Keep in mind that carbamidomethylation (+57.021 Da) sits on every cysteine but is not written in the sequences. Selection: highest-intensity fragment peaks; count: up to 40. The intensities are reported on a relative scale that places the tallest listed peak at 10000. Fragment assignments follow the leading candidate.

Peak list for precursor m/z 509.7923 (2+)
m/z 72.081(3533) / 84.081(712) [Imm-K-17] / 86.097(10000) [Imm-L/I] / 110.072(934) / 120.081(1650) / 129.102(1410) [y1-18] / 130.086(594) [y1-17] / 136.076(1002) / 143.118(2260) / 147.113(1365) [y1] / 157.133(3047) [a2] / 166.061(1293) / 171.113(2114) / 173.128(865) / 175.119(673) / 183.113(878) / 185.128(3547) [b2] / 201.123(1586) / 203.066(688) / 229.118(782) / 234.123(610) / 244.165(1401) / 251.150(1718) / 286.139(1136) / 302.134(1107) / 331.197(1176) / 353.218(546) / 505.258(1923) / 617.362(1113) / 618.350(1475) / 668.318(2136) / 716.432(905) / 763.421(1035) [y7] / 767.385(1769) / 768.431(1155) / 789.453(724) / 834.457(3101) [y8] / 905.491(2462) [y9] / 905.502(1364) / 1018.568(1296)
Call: IAASELSSLK (prob. 90%)
Elemental formula: C44H79N11O16
Mass error: -0.6 ppm
Matched intensity: 41%
Bonds covered: 4 of 9
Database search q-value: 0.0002
Observed mass: 1017.570 Da

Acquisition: The sample was obtained from Arabidopsis thaliana. Digestion: trypsin. For these measurements the instrument was Q Exactive HF. Note that fragments of known charge are reported as if singly charged.